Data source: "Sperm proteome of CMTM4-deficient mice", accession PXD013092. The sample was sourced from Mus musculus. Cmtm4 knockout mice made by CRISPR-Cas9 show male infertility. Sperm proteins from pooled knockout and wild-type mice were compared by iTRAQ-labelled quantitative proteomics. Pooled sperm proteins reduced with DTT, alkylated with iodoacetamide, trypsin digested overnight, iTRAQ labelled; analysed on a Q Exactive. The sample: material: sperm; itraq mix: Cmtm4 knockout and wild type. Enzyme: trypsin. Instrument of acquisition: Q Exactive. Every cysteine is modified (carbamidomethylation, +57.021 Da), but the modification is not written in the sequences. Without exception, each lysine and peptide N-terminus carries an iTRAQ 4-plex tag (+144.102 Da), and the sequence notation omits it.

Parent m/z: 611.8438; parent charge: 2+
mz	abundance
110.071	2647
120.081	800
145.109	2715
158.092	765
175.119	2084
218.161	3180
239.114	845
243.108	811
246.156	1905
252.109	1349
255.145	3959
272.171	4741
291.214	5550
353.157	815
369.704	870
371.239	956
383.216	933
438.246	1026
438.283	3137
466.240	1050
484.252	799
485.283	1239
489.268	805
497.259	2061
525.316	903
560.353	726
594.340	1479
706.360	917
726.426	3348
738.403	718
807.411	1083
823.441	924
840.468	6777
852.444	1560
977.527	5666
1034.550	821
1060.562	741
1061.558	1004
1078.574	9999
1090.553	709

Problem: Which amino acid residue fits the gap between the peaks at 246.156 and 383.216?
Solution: They sit 137.060 apart, and that matches histidine (H) (residue mass 137.059).

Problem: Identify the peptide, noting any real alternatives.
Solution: THNIQNVPR
Certainty: 99%
Also possible: none

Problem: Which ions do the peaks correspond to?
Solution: y1+ +R = 175.12 | y2+ +P = 272.17 | y3+ +V = 371.24 | y4+ +N = 485.28 | y6+ +IQ = 726.43 | y7+ +N = 840.47 | y8+ +H = 977.53 | y8++ = 489.27 | b1+ +T = 246.16 | b2+ +H = 383.22 | b3+ +N = 497.26 | b5+ +IQ = 738.40 | b5++ = 369.70 | b6+ +N = 852.44 | y1-NH3+ = 158.09 | y2-NH3+ = 255.15 | y7-NH3+ = 823.44 | a1+ = 218.16 | internal QN = 243.11 | internal HN = 252.11 | Imm-H = 110.07 | intact tag = 145.11